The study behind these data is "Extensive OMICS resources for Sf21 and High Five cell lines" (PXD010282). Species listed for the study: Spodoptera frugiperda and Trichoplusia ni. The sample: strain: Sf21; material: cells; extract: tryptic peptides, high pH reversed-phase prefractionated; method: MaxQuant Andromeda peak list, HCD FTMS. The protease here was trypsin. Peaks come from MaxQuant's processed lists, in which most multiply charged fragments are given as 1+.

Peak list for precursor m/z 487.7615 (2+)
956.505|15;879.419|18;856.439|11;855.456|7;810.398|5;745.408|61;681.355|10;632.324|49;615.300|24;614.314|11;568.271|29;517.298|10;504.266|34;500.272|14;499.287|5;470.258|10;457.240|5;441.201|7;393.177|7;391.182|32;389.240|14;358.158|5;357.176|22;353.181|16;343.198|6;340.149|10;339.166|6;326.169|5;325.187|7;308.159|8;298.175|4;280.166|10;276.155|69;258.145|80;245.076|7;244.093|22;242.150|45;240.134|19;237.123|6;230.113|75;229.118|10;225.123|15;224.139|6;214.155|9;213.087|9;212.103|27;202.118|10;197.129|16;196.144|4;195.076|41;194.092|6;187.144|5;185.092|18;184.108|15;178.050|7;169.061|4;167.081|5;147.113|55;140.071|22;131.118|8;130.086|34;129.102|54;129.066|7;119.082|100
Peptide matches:
1) QTIDQLEK | moderate, 75%
2) TQLQLDEK | very low, 25%
Precursor neutral mass: 973.508 Da
Peak annotations for the first candidate: 147.113 [y1 +K]; 276.155 [y2 +E]; 389.240 [y3 +L]; 517.298 [y4 +Q]; 632.324 [y5 +D]; 745.408 [y6 +I]; 230.113 [b2 +QT]; 343.198 [b3 +I]; 129.102 [y1-H2O]; 130.086 [y1-NH3]; 258.145 [y2-H2O]; 499.287 [y4-H2O]; 500.272 [y4-NH3]; 614.314 [y5-H2O]; 615.300 [y5-NH3]; 212.103 [b2-H2O]; 213.087 [b2-NH3]; 325.187 [b3-H2O]; 326.169 [b3-NH3]; 441.201 [b4-NH3]; 568.271 [b5-H2O]; 681.355 [b6-H2O]; 810.398 [b7-H2O]; 202.118 [a2]; 214.155 [internal QL-CO]; 229.118 [internal ID]; 242.150 [internal QL]; 244.093 [internal DQ]; 357.176 [internal IDQ]; 470.258 [internal IDQL]